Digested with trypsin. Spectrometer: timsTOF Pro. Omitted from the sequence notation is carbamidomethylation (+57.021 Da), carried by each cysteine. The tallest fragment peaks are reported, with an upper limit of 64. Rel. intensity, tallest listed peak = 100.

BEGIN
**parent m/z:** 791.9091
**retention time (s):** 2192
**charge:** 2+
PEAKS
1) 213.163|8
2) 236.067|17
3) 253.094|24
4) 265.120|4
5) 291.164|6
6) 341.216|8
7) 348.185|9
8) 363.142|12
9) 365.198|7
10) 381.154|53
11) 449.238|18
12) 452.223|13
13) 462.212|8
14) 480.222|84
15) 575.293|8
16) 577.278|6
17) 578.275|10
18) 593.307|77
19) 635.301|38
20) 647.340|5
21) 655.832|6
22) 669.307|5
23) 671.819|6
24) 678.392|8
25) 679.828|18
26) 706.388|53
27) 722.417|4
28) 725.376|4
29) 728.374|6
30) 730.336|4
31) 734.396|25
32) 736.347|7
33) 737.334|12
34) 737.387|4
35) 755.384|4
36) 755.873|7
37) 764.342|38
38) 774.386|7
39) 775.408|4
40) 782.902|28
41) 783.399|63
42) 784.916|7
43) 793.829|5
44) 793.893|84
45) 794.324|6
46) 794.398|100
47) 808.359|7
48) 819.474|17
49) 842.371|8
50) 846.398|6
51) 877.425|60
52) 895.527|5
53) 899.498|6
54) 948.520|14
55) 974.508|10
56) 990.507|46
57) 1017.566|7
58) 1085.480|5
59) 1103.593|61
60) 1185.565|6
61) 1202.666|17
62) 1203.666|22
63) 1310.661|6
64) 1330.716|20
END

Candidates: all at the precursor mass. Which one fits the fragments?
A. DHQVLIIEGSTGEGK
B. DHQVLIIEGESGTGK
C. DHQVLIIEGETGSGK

C (DHQVLIIEGETGSGK).

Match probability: 99%
Peak assignments:
ion	m/z
b2	253.094
y3	291.164
internal QVL	341.216
y4	348.185
b3-H2O	363.142
b3	381.154
y5	449.238
a4	452.223
b4-H2O	462.212
b4	480.222
b5-H2O	575.293
y6	578.275
b5	593.307
y7	635.301
a6	678.392
b6	706.388
y14-H2O++	725.376
y14++	734.396
y8	764.342
precursor-H2O++	782.902
precursor-NH3++	783.399
b7	819.474
y9	877.425
b8	948.520
y10	990.507
y11	1103.593
y12	1202.666
y12 13C	1203.666
y13	1330.716